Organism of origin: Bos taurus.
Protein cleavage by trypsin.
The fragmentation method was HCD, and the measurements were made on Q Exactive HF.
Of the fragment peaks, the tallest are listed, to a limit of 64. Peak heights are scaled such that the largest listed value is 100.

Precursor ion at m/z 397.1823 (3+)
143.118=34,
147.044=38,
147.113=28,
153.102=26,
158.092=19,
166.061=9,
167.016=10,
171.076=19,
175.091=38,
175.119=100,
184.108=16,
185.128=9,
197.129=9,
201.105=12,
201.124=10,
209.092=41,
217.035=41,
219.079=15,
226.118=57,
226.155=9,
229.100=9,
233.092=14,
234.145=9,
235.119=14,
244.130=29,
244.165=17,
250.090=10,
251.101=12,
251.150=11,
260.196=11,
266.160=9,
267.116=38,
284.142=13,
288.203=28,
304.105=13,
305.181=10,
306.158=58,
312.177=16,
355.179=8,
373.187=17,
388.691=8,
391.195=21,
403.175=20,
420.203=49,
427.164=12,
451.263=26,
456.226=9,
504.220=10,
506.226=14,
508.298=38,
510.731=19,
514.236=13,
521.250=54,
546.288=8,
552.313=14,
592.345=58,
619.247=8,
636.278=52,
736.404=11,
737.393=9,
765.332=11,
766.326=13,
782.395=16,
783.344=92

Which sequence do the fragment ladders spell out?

A precursor at m/z 397.1823 with charge 3+ means a neutral mass of 1188.525 Da.

Stepping through the y ions from the C-terminus, beginning from water plus a proton (19.018):
y1 175.119: +156.101 = R
y2 306.158: +131.039 = M
y3 420.203: +114.045 = N
y4 521.250: +101.047 = T
y5 636.278: +115.028 = D
y6 783.344: +147.066 = F
Remaining mass between the last y ion and MH+: 406.19 = a stretch of undetermined residues

Reading, N- to C-terminus: [406.19]FDTNMR (unresolved stretches are given as masses).

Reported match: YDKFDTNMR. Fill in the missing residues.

406.19 Da is YDK, whose residues add up to 406.185.
The whole peptide comes to 1188.523 Da, against 1188.525 measured.

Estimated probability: 99%
Peak assignments: 175.119 is y1 | 306.158 is y2 | 420.203 is y3 | 521.250 is y4 | 636.278 is y5 | 783.344 is y6 | 456.226 is y7²⁺ | 158.092 is y1-NH3 | 403.175 is y3-NH3 | 504.220 is y4-NH3 | 619.247 is y5-NH3 | 765.332 is y6-H2O | 766.326 is y6-NH3 | 251.101 is a2 | 391.195 is internal DKF | 506.226 is internal DKFD